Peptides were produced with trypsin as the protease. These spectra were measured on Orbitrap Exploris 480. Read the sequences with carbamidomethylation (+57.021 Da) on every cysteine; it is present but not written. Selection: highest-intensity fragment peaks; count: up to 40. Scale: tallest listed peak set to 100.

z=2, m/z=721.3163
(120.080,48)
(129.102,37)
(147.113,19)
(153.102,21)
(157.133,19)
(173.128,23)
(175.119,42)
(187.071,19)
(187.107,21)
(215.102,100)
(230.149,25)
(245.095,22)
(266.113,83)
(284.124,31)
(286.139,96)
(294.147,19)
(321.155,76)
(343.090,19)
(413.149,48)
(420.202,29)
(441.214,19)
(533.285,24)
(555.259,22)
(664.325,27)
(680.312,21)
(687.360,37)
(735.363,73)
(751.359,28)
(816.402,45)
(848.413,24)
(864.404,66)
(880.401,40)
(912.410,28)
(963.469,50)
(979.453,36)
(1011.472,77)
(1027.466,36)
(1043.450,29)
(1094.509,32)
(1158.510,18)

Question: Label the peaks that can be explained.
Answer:
* 120.08 = Imm-F
* 175.12 = y1
* 187.07 = b2
* 266.11 = b3-H2O
* 284.12 = b3
* 413.15 = b4-H2O
* 420.20 = y3
* 533.29 = y4
* 664.33 = y5
* 735.36 = y6
* 864.40 = y7
* 1011.47 = y8
* 1094.51 = y9-CH4SO
* 1158.51 = y9

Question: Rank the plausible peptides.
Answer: EGPM[Oxidation]FEAMIMNR [98%]

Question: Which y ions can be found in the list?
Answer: y1, y3, y4, y5, y6, y7, y8 and y9.